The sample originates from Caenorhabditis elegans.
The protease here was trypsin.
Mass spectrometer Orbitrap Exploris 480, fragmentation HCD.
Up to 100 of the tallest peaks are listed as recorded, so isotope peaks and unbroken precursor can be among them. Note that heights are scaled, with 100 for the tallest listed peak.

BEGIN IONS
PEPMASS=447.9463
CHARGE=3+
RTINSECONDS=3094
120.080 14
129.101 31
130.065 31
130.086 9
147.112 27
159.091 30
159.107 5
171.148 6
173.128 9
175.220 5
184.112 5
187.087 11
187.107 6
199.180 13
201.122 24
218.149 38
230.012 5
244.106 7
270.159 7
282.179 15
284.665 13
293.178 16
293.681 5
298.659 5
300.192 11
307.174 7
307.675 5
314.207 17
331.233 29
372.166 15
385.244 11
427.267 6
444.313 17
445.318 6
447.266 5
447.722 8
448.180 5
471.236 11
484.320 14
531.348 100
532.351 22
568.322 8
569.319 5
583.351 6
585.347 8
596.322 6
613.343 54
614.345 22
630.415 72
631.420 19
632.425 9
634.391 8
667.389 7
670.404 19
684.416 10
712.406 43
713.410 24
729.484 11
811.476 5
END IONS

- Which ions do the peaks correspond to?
  129.101 (y1-H2O), 130.086 (y1-NH3), 147.112 (y1), 159.091 (immonium W), 187.107 (int(VS)), 201.122 (y2-NH3), 218.149 (y2), 244.106 (int(GW)), 282.179 (int(VSL-H2O)), 298.659 (b5-NH3++), 300.192 (int(VSL)), 307.174 (b5++), 307.675 (b5++ 13C), 314.207 (y3-NH3), 331.233 (y3), 372.166 (int(QGW)), 385.244 (int(SLLA)), 427.267 (b4), 444.313 (y4), 445.318 (y4 13C), 471.236 (int(QGWV)), 531.348 (y5), 532.351 (y5 13C), 585.347 (a5), 596.322 (b5-NH3), 613.343 (b5), 614.345 (b5 13C), 630.415 (y6), 631.420 (y6 13C), 632.425 (y6 13C2), 684.416 (a6), 712.406 (b6), 713.410 (b6 13C), 729.484 (y7), 811.476 (b7)

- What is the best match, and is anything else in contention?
  KIQGWVVSLLAK
Chance of being right: 0.99

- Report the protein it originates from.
  Translationally-controlled tumor protein homolog (tct-1, Q93573), residues 119 to 130.

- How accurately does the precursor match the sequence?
  The calculated value is m/z 447.9466, and the resulting error is -0.7 ppm.